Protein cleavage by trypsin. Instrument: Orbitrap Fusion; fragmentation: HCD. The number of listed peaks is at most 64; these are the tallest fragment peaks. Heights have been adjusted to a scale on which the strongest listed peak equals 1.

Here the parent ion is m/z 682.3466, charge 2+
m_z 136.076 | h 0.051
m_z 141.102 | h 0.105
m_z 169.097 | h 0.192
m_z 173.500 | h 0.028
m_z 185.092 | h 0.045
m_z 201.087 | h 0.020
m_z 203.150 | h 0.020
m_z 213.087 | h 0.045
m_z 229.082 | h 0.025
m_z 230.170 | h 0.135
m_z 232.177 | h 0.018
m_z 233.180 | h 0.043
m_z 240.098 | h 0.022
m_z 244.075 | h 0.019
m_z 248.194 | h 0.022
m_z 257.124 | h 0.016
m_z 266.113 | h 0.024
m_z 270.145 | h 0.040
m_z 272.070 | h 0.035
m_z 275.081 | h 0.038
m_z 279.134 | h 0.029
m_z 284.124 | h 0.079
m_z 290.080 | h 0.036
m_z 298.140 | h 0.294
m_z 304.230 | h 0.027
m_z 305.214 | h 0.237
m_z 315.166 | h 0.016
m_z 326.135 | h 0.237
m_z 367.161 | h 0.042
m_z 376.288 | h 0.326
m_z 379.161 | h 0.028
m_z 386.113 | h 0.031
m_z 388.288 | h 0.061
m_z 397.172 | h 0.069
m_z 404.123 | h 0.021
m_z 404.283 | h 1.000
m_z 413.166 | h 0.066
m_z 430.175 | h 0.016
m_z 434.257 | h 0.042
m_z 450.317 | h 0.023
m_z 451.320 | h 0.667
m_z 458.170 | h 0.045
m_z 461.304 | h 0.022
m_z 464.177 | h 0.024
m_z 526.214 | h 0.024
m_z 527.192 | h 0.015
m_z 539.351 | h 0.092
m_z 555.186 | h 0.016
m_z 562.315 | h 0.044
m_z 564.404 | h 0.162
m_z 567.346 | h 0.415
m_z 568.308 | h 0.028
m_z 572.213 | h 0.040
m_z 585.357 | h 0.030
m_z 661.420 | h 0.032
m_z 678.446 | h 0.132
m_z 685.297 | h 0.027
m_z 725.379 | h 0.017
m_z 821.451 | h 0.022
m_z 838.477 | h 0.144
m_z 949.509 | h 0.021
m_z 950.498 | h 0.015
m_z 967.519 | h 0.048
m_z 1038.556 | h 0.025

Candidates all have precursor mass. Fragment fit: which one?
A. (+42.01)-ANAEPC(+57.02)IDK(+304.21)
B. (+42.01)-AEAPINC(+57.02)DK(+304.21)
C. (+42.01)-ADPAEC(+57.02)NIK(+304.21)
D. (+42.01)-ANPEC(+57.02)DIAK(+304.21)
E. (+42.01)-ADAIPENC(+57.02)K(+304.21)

Best fit: C
b and y ions matched: 1 for A, 1 for B, 11 for C, 1 for D and 3 for E.

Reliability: secure, 99%
Explained peaks: y1 (451.32), a3 (298.14), cleaved tag (305.21), b3 (326.14), y2 (564.40), y4 (838.48), y3 (678.45), DPA internal (284.12), b4 (397.17), DPAE internal (413.17), y5 (967.52), PAEC(+57.02) internal (458.17), PAEC(+57.02)N internal (572.21), y3-NH3 (661.42), EC(+57.02)N-H2O internal (386.11), y7^2 (568.31), b4-H2O (379.16), PAEC(+57.02)NI internal (685.30), b2 (229.08), y6 (1038.56), b5 (526.21), y4-NH3 (821.45), y5-H2O (949.51), EC(+57.02)N internal (404.12), a2 (201.09), y5-NH3 (950.50)